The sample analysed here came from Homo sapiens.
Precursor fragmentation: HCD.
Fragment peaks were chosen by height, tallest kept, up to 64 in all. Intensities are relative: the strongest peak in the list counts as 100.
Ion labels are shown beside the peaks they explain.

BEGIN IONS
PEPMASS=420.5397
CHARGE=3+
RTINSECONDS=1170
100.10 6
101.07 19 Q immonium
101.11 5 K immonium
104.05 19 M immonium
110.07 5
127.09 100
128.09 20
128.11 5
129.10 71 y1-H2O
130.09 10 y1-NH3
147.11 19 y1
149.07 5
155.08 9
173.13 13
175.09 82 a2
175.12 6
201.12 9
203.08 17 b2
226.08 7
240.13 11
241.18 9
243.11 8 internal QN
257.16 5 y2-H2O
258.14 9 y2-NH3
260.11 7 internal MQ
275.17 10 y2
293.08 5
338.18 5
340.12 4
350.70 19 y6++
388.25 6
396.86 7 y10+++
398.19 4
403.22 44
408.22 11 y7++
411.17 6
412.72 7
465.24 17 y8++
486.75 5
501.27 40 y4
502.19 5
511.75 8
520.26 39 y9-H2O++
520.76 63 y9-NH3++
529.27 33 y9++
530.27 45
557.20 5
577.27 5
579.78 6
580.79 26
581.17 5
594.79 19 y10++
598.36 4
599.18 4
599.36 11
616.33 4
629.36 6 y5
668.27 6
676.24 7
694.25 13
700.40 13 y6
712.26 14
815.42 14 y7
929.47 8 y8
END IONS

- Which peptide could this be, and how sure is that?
  AMQNN(+0.98)AKPEQK, probability 98%